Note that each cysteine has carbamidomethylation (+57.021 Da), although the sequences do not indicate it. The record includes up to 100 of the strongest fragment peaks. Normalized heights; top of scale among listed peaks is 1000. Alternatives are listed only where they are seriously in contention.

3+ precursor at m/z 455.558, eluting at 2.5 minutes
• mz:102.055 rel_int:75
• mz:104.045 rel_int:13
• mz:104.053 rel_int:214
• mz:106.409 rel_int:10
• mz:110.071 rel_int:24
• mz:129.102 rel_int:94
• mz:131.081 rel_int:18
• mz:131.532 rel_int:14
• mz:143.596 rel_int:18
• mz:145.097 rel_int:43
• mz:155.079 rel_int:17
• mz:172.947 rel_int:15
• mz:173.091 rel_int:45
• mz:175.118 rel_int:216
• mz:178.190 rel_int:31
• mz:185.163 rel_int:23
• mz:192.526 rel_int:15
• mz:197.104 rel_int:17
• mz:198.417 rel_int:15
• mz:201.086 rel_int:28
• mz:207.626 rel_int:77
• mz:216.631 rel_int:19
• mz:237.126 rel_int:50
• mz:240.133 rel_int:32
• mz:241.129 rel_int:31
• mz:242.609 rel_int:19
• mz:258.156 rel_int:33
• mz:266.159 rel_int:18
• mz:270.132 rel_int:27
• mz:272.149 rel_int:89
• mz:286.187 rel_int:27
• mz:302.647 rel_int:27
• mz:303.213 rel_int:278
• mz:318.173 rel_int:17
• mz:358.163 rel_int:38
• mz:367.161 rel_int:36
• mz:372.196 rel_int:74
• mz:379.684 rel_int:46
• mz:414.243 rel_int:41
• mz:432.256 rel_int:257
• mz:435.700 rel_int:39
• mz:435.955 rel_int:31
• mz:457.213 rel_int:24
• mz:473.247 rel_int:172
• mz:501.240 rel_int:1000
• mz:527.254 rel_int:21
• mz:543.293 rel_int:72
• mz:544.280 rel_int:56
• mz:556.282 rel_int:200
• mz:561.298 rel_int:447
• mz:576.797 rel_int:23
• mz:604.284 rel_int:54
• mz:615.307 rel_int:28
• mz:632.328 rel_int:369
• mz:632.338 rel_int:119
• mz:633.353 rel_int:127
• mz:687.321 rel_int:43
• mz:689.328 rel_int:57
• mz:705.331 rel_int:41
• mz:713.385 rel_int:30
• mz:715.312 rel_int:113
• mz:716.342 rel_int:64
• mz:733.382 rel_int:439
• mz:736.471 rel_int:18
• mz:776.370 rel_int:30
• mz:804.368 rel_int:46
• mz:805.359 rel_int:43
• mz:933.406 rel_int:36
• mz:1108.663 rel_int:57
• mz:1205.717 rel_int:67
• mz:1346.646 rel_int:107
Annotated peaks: 175.118 y1, 303.213 y2, 432.256 y3, 216.631 y3++, 561.298 y4, 632.338 y5, 733.382 y6, 258.156 b2, 372.196 b3, 501.240 b4, 804.368 b7, 933.406 b8, 286.187 y2-NH3, 143.596 y2-NH3++, 414.243 y3-H2O, 207.626 y3-H2O++, 543.293 y4-H2O, 272.149 y4-H2O++, 615.307 y5-NH3, 241.129 b2-NH3, 242.609 b4-NH3++, 715.312 b6-H2O, 358.163 b6-H2O++, 473.247 a4, 776.370 a7, 145.097 int TA-CO, 155.079 int TA-H2O, 173.091 int TA, 201.086 int AE, 102.055 Imm-E, 104.053 Imm-M
Suggested sequence: TRNEMTAEEKR
Confidence: firm, 99%
Modifications: none
Formula: C53H93N19O21S
Cleavages seen: 9 of 10
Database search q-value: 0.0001
Measured neutral mass: 1363.652 Da

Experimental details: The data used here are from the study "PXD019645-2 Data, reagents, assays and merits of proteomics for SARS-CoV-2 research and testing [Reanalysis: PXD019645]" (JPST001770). The peptides come from proteins digested with trypsin. Measured on Orbitrap Fusion Lumos.